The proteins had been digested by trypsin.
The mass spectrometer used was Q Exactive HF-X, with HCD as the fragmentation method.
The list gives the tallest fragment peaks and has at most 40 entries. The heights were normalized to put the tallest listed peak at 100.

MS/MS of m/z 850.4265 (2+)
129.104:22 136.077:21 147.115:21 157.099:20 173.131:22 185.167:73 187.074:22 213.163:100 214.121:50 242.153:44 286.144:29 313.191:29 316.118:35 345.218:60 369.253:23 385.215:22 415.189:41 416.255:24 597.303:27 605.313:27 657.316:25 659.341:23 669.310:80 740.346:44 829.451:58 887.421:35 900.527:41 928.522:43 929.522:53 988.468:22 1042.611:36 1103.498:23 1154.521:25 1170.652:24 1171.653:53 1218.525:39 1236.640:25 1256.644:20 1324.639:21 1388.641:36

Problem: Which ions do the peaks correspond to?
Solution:
669.310  y5
740.346  y6
887.421  y7
988.468  y8
1103.498  y9
1218.525  y10
1388.641  y12
213.163  b2
369.253  b4
605.313  y5-CH4SO
1154.521  y10-CH4SO
1324.639  y12-CH4SO
185.167  a2
385.215  VGLD internal
136.077  imm(Y)

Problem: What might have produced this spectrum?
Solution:
1) LVVGLDDTFAPM(ox)SYR (confidence 0.90)
Probably mixed in: VGEEIEIVGINEAPTK [z=2] - y1 147.115, b2 157.099, b3 286.144, y3 345.218, b4 415.189, y4 416.255, b6 657.316, y6 659.341, y8 829.451, y9 928.522, y11 1170.652